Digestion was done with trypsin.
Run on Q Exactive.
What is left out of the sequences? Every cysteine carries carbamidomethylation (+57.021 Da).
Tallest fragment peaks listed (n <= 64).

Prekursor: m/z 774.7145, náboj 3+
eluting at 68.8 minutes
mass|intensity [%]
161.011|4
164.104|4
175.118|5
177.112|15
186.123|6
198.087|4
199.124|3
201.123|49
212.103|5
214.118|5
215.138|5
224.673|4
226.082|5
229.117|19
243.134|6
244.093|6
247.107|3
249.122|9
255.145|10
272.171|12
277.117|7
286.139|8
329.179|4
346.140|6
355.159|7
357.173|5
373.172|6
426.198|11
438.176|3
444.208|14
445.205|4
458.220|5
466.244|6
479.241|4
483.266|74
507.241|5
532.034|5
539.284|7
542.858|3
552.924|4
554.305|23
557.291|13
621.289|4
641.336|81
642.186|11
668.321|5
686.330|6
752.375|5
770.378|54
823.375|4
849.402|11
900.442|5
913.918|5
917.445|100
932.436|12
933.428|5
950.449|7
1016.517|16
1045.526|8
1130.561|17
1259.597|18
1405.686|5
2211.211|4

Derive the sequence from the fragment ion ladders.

Precursor m/z 774.7145, charge 3+, neutral mass 2321.122 Da.

With water plus a proton (19.018) as the starting point, the y ladder from the C-terminus reads:
y1 175.118: +156.100 = R
y2 272.171: +97.053 = P
y4 483.266: +211.095 = a gap (could be N + P, in either order)
y5 554.305: +71.039 = A
y6 641.336: +87.031 = S
y7 770.378: +129.042 = E
y8 917.445: +147.067 = F
y9 1016.517: +99.072 = V
y10 1130.561: +114.044 = N
y11 1259.597: +129.036 = E
From the last y ion up to MH+: 1062.53 = unidentified residues

Here is the b series, read from the N-terminus and starting from a proton (1.007):
b2 229.117: +228.110 = a gap (could be D + L/I, or E + V, or M + P, in either order)
b3 286.139: +57.022 = G
b4 373.172: +87.033 = S
b5 444.208: +71.036 = A
b6 557.291: +113.083 = L/I
b7 686.330: +129.039 = E
b8 849.402: +163.072 = Y
b9 950.449: +101.047 = T
b ion 1405.686: +455.237 = unidentified residues

Between the cleavages of b 950.449 and y 1259.597, by the precursor mass: 113.09 = L/I

Partial sequence: [228.110 Da]GSALEYTLENVFESA[211.095 Da]PR. Mass does not tell L from I, so L stands for either.

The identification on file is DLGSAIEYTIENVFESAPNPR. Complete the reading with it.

228.110: DL, 228.111 by calculation
211.095: PN, 211.096 by calculation
The peptide's calculated mass is 2321.118 Da.

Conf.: 0.99
Fragment matches: 175.118 = y1; 186.123 = internal NV-CO; 201.123 = a2; 212.103 = internal PN; 214.118 = internal NV; 215.138 = internal TI; 226.082 = internal EN-H2O; 229.117 = b2; 243.134 = internal IE; 244.093 = internal EN; 249.122 = internal FE-CO; 255.145 = y2-NH3; 272.171 = y2; 277.117 = internal FE; 286.139 = b3; 329.179 = internal LGSA; 355.159 = b4-H2O; 357.173 = internal IEN; 373.172 = b4; 426.198 = b5-H2O; 444.208 = b5; 458.220 = internal TIEN; 466.244 = y4-NH3; 483.266 = y4; 507.241 = internal IEYT; 539.284 = b6-H2O; 554.305 = y5; 557.291 = b6; 621.289 = y11-H2O++; 641.336 = y6; 668.321 = b7-H2O; 686.330 = b7; 752.375 = y7-H2O; 770.378 = y7; 849.402 = b8; 917.445 = y8; 932.436 = b9-H2O; 950.449 = b9; 1016.517 = y9; 1045.526 = b10-H2O; 1130.561 = y10; 1259.597 = y11; 1405.686 = b13